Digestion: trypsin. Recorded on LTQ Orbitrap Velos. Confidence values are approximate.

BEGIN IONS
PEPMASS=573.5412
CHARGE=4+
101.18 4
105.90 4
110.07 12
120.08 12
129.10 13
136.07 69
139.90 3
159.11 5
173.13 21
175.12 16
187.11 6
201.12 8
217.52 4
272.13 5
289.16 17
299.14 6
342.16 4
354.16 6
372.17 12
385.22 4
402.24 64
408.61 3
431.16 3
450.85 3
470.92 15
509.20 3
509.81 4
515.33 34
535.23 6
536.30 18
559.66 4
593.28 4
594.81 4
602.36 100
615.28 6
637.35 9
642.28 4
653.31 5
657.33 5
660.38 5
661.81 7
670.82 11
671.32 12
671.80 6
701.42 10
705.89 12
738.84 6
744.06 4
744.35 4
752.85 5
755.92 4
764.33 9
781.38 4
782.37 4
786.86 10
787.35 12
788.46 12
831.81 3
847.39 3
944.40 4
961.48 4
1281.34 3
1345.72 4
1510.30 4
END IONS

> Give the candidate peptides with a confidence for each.
FSHYTQKPSTYYSVSLLNR
ID confidence: very strong

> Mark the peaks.
y1 at 175.12, y2 at 289.16, y3 at 402.24, y4 at 515.33, y5 at 602.36, y6 at 701.42, y7 at 788.46, b3 at 372.17, b4 at 535.23, b6 at 764.33, b11++ at 670.82, y2-NH3 at 272.13, y3-NH3 at 385.22, b3-H2O at 354.16, b11-H2O++ at 661.81, b13-H2O++ at 786.86, b13-NH3++ at 787.35, SV-CO internal at 159.11, SL-CO internal at 173.13, SV internal at 187.11, SL internal at 201.12, imm(H) at 110.07, imm(F) at 120.08, imm(Y) at 136.07, b11++ isotope at 671.32

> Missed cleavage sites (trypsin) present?
None.

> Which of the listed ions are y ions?
y1, y2, y3, y4, y5, y6 and y7.